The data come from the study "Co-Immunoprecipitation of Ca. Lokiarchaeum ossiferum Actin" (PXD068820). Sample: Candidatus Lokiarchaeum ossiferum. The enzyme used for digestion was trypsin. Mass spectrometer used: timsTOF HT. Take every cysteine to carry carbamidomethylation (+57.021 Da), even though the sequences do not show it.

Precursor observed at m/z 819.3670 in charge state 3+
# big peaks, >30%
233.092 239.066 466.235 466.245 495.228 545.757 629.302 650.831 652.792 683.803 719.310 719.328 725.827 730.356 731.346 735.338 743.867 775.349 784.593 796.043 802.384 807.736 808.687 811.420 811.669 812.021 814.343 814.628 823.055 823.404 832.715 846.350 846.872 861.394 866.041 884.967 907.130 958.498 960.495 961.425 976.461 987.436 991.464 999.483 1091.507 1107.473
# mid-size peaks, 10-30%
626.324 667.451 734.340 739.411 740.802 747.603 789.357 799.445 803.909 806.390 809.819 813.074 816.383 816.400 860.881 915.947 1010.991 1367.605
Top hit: HAEFFSFGTNDLTQMTYGFSR
Confidence: 90%
Calculated monoisotopic mass: 2455.0903 Da
Explained intensity: 23%
Bonds covered: 7 of 20
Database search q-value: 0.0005
Organism: Candidatus Lokiarchaeum
Neutral mass: 2455.079 Da
Fragment matches: y4 (466.245) | y5 (629.302) | y6 (730.356) | y7 (861.394) | y8++ (495.228) | y9++ (545.757) | b6 (719.310) | b12++ (683.803) | b13++ (734.340) | y15-NH3++ (860.881) | b13-NH3++ (725.827) | b14-H2O++ (789.357) | b17-NH3++ (987.436)